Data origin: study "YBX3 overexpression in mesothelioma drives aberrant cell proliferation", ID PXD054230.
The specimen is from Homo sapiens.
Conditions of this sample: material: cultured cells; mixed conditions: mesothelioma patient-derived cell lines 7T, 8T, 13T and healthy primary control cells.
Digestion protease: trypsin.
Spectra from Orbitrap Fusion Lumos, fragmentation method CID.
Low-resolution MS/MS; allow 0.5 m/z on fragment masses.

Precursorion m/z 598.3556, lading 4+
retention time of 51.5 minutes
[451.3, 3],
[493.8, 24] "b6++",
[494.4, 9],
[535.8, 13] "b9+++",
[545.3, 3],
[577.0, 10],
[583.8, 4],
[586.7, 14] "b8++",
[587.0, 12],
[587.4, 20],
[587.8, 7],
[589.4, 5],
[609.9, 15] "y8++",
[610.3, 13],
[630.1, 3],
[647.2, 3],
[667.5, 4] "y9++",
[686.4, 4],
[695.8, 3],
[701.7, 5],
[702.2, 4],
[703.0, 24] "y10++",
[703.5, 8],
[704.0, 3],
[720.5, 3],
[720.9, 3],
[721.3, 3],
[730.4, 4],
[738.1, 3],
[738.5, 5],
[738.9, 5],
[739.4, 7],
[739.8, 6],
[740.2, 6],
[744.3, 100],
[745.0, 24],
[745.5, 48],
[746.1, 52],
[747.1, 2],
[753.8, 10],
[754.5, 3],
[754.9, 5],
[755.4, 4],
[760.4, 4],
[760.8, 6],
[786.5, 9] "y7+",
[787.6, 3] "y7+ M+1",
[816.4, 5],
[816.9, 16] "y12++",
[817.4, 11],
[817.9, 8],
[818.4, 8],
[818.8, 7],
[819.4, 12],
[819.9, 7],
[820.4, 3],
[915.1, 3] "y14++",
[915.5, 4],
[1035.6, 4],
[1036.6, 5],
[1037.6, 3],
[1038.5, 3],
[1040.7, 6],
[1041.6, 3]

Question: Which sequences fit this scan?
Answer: [+304.2071]-RTPVIDADK[+304.2071]PVSSQLR, near certain, 99%

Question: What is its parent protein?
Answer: Cytoplasmic dynein 1 heavy chain 1 (DYNC1H1, Q14204), residues 121 to 136.

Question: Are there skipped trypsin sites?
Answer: Yes: after R1 (1 in all).

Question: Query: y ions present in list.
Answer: y7, y8, y9, y10, y12 and y14.

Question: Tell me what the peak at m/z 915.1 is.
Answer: At m/z 915.1: y14++, corresponding to the last 14 residues (PVIDADKPVSSQLR), charge 2+.